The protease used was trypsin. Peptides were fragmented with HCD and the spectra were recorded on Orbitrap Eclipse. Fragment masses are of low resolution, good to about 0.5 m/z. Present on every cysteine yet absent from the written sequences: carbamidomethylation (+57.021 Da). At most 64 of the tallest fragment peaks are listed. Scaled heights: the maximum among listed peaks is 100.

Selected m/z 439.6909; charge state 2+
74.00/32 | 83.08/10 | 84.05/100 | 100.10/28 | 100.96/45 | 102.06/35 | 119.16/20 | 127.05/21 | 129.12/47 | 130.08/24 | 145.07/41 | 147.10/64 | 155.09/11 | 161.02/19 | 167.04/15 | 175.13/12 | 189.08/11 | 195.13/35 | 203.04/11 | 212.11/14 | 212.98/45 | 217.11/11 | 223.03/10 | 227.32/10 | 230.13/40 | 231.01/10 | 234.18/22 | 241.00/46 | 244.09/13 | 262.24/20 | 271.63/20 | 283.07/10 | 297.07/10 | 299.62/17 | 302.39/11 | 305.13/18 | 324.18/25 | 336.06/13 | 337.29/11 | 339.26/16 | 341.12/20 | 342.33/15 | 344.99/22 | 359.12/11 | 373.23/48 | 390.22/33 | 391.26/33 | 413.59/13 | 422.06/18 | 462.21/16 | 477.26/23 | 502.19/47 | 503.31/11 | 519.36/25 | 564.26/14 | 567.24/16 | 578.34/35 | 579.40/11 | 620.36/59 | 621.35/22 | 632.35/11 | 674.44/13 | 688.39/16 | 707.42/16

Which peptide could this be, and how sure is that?
EETQEDK
Certainty: near certain
Lower-ranked matches: n/a

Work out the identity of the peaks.
  147.10 y1
  262.24 y2
  391.26 y3
  519.36 y4
  620.36 y5
  129.12 y1-H2O
  621.35 y5 iso1

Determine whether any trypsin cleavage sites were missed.
Zero missed sites.

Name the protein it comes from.
Tyrosine-protein phosphatase non-receptor type 1 (PTPN1, P18031), residues 336 to 342.